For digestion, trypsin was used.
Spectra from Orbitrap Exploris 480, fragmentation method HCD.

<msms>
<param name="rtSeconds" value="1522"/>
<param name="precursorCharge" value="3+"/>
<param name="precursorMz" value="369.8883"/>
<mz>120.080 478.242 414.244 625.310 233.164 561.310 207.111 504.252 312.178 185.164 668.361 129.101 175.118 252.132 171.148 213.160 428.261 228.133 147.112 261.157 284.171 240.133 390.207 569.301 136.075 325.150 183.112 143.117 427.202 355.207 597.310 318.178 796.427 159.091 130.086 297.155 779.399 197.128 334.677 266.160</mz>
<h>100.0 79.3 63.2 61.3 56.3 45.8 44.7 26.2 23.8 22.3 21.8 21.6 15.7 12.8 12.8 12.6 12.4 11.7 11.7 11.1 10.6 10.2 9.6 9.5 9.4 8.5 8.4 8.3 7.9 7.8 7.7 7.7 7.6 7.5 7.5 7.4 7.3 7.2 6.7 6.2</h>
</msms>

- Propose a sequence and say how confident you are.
  IVVQVDVAHK (very high)

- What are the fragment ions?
  147.11: y1 +K, 284.17: y2 +H, 355.21: y3 +A, 569.30: y5 +DV, 796.43: y7 +QV, 213.16: b2 +IV, 129.10: y1-H2O, 130.09: y1-NH3, 266.16: y2-H2O, 779.40: y7-NH3, 390.21: y7-NH3 2+, 185.16: a2

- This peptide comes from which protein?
  CARMIL pleckstrin homology domain-containing protein (crml-1, Q21301), residues 32 to 41.

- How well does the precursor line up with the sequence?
  The error is -1.6 ppm, given a calculated m/z of 369.8889.

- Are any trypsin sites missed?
  No missed cleavages.

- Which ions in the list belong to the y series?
  y1, y2, y3, y5 and y7.